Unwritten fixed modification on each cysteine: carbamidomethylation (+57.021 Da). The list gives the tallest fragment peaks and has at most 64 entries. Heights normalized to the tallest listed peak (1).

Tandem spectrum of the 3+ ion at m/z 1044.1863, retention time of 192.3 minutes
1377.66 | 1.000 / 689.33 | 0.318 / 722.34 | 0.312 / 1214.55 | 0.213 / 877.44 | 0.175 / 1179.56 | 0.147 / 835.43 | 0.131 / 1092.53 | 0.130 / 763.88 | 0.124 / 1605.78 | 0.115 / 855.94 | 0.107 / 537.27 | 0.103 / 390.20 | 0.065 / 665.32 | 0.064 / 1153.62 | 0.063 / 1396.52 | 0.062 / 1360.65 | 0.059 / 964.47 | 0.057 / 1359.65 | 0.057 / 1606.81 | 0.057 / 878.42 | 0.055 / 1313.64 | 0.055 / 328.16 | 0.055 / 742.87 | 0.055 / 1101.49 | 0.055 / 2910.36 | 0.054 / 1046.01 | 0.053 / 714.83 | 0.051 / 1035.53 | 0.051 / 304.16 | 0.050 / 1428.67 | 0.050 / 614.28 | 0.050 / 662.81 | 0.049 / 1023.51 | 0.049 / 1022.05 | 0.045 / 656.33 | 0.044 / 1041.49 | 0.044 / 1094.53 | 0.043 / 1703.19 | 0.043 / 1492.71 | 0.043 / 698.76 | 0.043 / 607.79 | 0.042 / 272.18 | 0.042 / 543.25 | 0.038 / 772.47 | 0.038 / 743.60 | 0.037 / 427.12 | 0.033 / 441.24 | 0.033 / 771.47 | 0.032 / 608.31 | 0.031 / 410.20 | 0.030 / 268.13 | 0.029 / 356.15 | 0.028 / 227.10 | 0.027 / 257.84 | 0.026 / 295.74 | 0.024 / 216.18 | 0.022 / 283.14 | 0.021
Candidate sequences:
1. [Carbamyl]-WLGPKGSDCGIVNVNIPTSGAEIGGAFGGEK	99%
Mods: carbamylation on the N-terminus
Error: +5.8 ppm
Organism: Homo sapiens
Fragment assignments:
ion	m/z
int. NVN	328.16
y4	390.20
int. NVNI	441.24
y5	537.27
b11++	607.79
y6	608.31
y7	665.32
y15++	689.33
y8	722.34
b14++	763.88
y9	835.43
b16++	877.44
y10	964.47
y22-NH3++	1035.53
y12	1092.53
b10	1101.49
y13	1179.56
b11	1214.55
b12	1313.64
y15-H2O	1359.65
y15-NH3	1360.65
y15	1377.66
b30++	1492.71

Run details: The material is from Homo sapiens. Conditions of this sample: strain: LoVo. Protease: trypsin. Method used for fragmentation: HCD.